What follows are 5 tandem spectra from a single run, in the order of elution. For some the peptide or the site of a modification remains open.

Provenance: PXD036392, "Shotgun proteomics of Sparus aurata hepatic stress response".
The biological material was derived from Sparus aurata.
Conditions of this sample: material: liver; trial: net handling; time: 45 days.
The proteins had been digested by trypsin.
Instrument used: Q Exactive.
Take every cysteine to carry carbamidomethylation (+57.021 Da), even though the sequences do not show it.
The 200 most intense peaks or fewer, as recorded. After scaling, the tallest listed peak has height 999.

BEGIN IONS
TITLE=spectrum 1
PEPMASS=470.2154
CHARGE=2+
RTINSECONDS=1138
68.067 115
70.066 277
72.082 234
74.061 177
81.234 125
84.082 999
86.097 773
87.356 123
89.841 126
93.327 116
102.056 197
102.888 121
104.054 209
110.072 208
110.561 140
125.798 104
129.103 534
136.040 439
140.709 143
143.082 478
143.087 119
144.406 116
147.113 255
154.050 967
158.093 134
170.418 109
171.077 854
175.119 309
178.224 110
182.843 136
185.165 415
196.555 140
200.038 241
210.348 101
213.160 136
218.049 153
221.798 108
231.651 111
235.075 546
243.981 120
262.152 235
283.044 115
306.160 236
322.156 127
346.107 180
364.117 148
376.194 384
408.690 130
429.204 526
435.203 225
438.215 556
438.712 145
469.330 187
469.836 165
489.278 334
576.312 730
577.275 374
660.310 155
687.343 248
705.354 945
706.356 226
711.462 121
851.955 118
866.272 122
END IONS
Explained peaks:
175.119 → y1
262.152 → y2
376.194 → y3
489.278 → y4
576.312 → y5
705.354 → y6
235.075 → b2
364.117 → b3
158.093 → y1-NH3
687.343 → y6-H2O
171.077 → b2-CH4SO
346.107 → b3-H2O
438.215 → precursor-CH4SO 2+
86.097 → Imm-L/I
102.056 → Imm-E
104.054 → Imm-M
706.356 → y6 isotope
Proposed sequence: SM(+15.99)ESINSR
Confidence in the match: 0.99
Alternatives: -
Formula: C35H62N12O16S
Bonds covered: 6 of 7
Stretches of unproven order: S1-M2

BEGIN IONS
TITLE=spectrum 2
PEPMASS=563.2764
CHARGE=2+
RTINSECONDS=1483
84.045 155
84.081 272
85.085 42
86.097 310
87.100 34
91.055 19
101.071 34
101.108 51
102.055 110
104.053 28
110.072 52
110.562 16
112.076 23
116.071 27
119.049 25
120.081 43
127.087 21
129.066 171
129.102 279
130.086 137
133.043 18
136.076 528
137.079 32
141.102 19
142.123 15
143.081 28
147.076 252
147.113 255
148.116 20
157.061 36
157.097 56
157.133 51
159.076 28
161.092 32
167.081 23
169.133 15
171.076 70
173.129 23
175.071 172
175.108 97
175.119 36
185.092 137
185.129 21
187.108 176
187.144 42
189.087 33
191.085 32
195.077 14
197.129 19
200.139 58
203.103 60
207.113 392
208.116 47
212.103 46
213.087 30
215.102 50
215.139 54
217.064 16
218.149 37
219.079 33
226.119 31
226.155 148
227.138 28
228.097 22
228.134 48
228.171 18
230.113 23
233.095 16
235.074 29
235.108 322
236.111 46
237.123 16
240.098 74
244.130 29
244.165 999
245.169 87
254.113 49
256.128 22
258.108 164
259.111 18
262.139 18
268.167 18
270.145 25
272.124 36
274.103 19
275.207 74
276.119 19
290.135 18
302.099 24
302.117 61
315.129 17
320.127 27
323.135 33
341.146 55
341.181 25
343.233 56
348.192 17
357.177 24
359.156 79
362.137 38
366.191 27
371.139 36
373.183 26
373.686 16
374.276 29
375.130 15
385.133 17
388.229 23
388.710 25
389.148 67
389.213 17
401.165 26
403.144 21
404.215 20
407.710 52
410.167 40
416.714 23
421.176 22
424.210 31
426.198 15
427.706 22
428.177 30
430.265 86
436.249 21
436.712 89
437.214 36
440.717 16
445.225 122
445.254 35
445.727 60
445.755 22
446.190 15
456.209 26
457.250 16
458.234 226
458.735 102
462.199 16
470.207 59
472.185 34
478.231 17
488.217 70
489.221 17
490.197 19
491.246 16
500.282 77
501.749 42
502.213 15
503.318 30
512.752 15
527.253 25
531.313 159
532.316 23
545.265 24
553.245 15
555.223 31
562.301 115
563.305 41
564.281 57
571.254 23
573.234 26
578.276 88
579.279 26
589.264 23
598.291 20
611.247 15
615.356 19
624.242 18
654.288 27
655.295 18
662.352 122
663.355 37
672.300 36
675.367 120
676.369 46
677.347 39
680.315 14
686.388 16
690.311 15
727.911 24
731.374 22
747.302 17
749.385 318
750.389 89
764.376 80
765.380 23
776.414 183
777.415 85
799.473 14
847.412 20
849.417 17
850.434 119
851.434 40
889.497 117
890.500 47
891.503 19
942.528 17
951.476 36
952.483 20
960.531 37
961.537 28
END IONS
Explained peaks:
147.113 → y1
244.165 → y2
343.233 → y3
430.265 → y4
531.313 → y5
662.352 → y6
749.385 → y7
850.434 → y8
951.476 → y9
175.071 → b2
276.119 → b3
129.102 → y1-H2O
130.086 → y1-NH3
226.155 → y2-H2O
227.138 → y2-NH3
731.374 → y7-H2O
366.191 → y7-H2O 2+
416.714 → y8-H2O 2+
157.061 → b2-H2O
258.108 → b3-H2O
359.156 → b4-H2O
446.190 → b5-H2O
147.076 → a2
272.124 → STT-H2O internal
290.135 → STT internal
302.117 → TSM-H2O internal
320.127 → TSM internal
421.176 → TTSM internal
84.081 → Imm-K-NH3
101.108 → Imm-K
104.053 → Imm-M
85.085 → Imm-K-NH3 isotope
148.116 → y1 isotope
245.169 → y2 isotope
259.111 → b3-H2O isotope
532.316 → y5 isotope
663.355 → y6 isotope
750.389 → y7 isotope
851.434 → y8 isotope
952.483 → y9 isotope
Proposed sequence: SSTTSMTSVPK
Confidence in the match: 0.90
Alternatives: -
Formula: C45H80N12O19S
Bonds covered: 9 of 10
Stretches of unproven order: none
Probable co-eluting peptide: YALTGDEVKK (2+, m/z 562.30): b2 235.108, y2 275.207, b3 348.192, y3 374.276, y4 503.318, y6 675.367, y7 776.414, y8 889.497, y9 960.531

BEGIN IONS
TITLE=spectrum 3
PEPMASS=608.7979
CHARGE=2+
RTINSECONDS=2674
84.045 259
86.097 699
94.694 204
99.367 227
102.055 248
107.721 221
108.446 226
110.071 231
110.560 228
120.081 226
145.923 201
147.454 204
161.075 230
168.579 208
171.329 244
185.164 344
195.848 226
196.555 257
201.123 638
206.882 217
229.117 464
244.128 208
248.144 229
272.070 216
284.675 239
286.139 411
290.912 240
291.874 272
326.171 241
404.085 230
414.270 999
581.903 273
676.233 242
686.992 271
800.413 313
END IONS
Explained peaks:
414.270 → y4
800.413 → y8
229.117 → b2
286.139 → b3
201.123 → a2
84.045 → Imm-E-H2O
102.055 → Imm-E
Proposed sequence: VEGMGDDVPVAK
Confidence in the match: 0.90
Alternatives: -
Formula: C51H85N13O19S
Bonds covered: 4 of 11
Stretches of unproven order: V1-E2, G5-V8, P9-K12

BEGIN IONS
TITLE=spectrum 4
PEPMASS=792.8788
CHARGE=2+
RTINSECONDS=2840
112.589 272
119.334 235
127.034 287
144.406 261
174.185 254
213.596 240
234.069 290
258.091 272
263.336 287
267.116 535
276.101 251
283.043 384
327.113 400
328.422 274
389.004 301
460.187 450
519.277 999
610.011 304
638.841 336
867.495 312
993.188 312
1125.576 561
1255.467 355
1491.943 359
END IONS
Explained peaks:
276.101 → y2
460.187 → y4
1125.576 → b10
258.091 → y2-H2O
Proposed sequence: KVEVQPCVNAPSCP
Confidence in the match: 0.60
Alternatives: something unlisted 0.40

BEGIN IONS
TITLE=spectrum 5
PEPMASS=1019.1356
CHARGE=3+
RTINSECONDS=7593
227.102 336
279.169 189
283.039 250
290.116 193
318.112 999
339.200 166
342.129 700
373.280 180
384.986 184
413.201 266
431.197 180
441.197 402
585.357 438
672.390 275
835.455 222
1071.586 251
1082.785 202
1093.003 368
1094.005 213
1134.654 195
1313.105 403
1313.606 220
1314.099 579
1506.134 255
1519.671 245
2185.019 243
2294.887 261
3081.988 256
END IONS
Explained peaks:
373.280 → y3
585.357 → y5
672.390 → y6
835.455 → y7
1071.586 → y9
2185.019 → y19
1093.003 → y19 2+
1313.105 → y23 2+
318.112 → b3
431.197 → b4
290.116 → a3
227.102 → PE internal
342.129 → PED internal
413.201 → SPDL internal
441.197 → PEDV internal
1313.606 → y23 2+ isotope
1314.099 → y23 2+ 2nd isotope
Proposed sequence: GEMLPEDVGTDDCLTSYTHVYSPDLLK
Confidence in the match: 0.90
Alternatives: -
Formula: C132H203N31O48S2
Bonds covered: 8 of 26
Stretches of unproven order: G1-M3, P5-V8, G9-T18, H19-V20, P23-D24, L25-K27